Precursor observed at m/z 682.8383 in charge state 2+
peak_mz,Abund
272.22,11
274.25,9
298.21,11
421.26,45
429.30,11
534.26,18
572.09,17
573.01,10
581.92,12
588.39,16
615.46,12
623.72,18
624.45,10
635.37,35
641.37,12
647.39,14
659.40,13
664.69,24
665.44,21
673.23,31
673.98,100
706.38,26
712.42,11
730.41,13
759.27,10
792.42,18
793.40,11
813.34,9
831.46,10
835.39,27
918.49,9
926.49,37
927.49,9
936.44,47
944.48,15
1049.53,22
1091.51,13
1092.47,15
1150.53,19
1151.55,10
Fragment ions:
421.26	y3 +NC[Carbamidomethyl]K
534.26	y4 +I
635.37	y5 +T
706.38	y6 +A
835.39	y7 +E
936.44	y8 +T
1049.53	y9 +L
581.92	y10++ +I
429.30	b4
659.40	b6 +TE
730.41	b7 +A
831.46	b8 +T
944.48	b9 +I
918.49	y8-H2O
298.21	b3-H2O
641.37	b6-H2O
712.42	b7-H2O
813.34	b8-H2O
926.49	b9-H2O
673.98	p-H2O++
927.49	b9-H2O M+1
Suggested sequence: DSILTEATINC[Carbamidomethyl]K
Match probability: 0.99
Elemental formula: C56H97N15O22S; Calculated monoisotopic mass: 1363.6653 Da; Share of listed intensity explained: 63%; Backbone bonds with an ion: 8 of 11; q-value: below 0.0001; Precursor neutral mass: 1363.662 Da; Residues the ladder does not order: D1-S2, N10-K12

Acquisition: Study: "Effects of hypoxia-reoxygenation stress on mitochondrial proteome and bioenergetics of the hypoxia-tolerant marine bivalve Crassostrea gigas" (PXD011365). The sample was taken from Magallana gigas. Recorded for this sample: material: gill mitochondria; extract: phosphoprotein-enriched mitochondrial proteins. The protease here was trypsin. Fragment m/z values are accurate only to about 0.5.